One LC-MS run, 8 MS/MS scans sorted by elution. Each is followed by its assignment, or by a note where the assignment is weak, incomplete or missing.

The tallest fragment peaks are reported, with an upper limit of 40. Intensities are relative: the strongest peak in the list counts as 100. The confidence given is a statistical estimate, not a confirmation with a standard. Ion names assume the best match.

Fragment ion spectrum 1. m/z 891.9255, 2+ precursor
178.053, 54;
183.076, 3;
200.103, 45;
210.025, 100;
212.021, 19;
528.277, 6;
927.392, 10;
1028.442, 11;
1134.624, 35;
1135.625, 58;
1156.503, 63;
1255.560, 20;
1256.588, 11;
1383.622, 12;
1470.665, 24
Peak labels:
- 927.392: y8
- 1028.442: y9
- 1156.503: y11
- 1255.560: y12
- 1383.622: y14
- 1470.665: y15
- 200.103: b2
- 528.277: b6
- 183.076: b2-NH3
Best candidate: AQISGAVGATGQGDMTYR
Confidence: 90%
PTMs: none; Taxon: Pseudomonas putida; Specificity: one end was not made by the enzyme

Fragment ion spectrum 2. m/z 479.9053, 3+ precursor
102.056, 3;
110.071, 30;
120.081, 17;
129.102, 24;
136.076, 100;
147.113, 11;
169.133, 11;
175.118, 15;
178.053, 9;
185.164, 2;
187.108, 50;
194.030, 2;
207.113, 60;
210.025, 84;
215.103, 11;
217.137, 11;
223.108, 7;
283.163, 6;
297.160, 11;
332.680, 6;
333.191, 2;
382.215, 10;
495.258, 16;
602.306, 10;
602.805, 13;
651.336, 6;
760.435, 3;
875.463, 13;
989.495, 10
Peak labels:
- 147.113: y1
- 333.191: y2
- 760.435: y6
- 875.463: y7
- 989.495: y8
- 495.258: y8++
- 602.306: y10++
- 129.102: y1-H2O
- 207.113: a2
- 187.108: internal DV-CO
- 215.103: internal DV
- 102.056: imm E
- 136.076: imm Y
- 602.805: y10++ M+1
Best candidate: AYDVNN[Deamidated]GKELWK
Confidence: 95%
PTMs: deamidation on N6; Taxon: Pseudomonas putida

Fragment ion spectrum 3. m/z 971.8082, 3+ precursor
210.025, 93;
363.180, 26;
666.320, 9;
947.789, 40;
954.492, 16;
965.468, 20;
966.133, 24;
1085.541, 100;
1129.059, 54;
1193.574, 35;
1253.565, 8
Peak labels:
- 363.180: y3
- 666.320: y12++
- 1085.541: y20++
- 1129.059: y21++
- 1193.574: y22++
- 965.468: precursor-NH3+++
Best candidate: APDELESPQSIKGEVPGTLEEARDGMR with an M+2 precursor
Confidence: 60%
Alternatives: another sequence or form - 40%

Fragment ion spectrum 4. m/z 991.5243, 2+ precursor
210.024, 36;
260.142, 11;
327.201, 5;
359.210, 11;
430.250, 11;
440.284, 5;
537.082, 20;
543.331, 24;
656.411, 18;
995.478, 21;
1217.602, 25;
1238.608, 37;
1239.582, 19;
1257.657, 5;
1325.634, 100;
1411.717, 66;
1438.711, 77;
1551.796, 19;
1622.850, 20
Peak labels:
- 995.478: y9
- 1238.608: y12
- 1325.634: y13
- 1438.711: y14
- 1551.796: y15
- 1622.850: y16
- 260.142: b2
- 359.210: b3
- 430.250: b4
- 543.331: b5
- 656.411: b6
Best candidate: MKVAIISGSVYGTAEEVAR with an M+1 precursor
Confidence: 85%
Alternatives: MKVAILSGSVYGTAEEVAR with an M+1 precursor - 5%
The I/L forms fit the peaks equally well.
PTMs: none; Taxon: Pseudomonas putida

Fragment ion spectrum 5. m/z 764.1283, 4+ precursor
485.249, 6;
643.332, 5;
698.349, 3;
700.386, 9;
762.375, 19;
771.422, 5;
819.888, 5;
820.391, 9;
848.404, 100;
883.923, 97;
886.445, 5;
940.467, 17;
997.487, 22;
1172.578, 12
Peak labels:
- 698.349: y11++
- 762.375: y12++
- 819.888: y13++
- 848.404: y14++
- 883.923: y15++
- 940.467: y16++
- 997.487: y17++
- 700.386: b6
- 771.422: b7
- 886.445: b8
- 1172.578: b11
- 643.332: b12++
- 485.249: b9-H2O++
- 820.391: b16-NH3++
Best candidate: DTEKLLADTANLAGDQADELREQIHER with an M+2 precursor
Confidence: 90%
PTMs: none; Taxon: Pseudomonas putida

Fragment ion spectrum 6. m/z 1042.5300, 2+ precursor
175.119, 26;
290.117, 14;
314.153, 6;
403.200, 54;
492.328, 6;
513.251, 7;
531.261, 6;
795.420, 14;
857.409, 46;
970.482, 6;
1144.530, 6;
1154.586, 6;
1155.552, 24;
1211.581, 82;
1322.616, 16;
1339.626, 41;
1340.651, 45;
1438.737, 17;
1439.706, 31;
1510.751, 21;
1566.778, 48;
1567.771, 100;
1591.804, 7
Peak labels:
- 175.119: y1
- 795.420: y6
- 1154.586: y9
- 1211.581: y10
- 1339.626: y11
- 1438.737: y12
- 1566.778: y14
- 403.200: b4
- 1322.616: y11-NH3
- 314.153: b3-H2O
- 290.117: internal SMA
- 1567.771: y14 M+1
Best candidate: ISMAIGAVQGPFDC[Carbamidomethyl]YLALR with an M+2 precursor
Confidence: 90%
PTMs: carbamidomethylation on C14; Taxon: Pseudomonas putida

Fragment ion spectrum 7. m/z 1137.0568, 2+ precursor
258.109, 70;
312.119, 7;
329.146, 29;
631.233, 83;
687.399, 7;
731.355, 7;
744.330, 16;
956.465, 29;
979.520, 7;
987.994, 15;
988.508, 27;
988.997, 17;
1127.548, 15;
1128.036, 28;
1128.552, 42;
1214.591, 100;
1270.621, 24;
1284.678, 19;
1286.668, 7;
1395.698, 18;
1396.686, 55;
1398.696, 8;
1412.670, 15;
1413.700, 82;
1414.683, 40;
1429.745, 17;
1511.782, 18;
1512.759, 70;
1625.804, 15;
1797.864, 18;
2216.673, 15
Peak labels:
- 1127.548: y9
- 1214.591: y10
- 1413.700: y12
- 1512.759: y13
- 1797.864: y16
- 258.109: b2
- 329.146: b3
- 1395.698: y12-H2O
- 1396.686: y12-NH3
- 312.119: b3-NH3
- 631.233: b6-NH3
- 744.330: b7-NH3
- 1128.036: precursor-H2O++
- 1128.552: precursor-NH3++
Best candidate: QEAFGDLVQASFYEAIVEQ[Deamidated]K
Confidence: 30%
Alternatives: another sequence or form - 70%

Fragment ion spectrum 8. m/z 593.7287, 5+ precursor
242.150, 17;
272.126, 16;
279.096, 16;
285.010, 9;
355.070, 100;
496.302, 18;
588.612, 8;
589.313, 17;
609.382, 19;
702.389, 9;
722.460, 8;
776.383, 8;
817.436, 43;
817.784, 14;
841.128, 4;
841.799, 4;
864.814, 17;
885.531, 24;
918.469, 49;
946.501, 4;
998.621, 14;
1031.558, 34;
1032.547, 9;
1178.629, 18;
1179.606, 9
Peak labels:
- 589.313: y5
- 702.389: y6
- 817.436: y7
- 918.469: y8
- 1031.558: y9
- 1178.629: y10
- 841.128: y23+++
- 864.814: y24+++
- 242.150: b3
- 272.126: internal AEA
Best candidate: AVAEAAGGSFKDIVKLNIFLTDLSHFAK with an M+2 precursor
Confidence: 90%
PTMs: none; Taxon: Pseudomonas putida

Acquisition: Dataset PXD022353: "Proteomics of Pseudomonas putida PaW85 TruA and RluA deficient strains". Species: Pseudomonas putida KT2440. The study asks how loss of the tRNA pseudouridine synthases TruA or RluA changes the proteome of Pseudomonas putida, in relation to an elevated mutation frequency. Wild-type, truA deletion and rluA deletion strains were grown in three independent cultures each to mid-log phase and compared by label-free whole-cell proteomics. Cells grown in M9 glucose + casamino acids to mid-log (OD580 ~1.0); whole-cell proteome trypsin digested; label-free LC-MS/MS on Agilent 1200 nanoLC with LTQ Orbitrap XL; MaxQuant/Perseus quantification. Sample conditions: strain: PaW85 (KT2440 isogenic); material: whole cells; genotype: rluA deletion; medium: M9 glucose + casamino acids; time: mid-log phase. Digestion: trypsin. These spectra were measured on LTQ Orbitrap XL.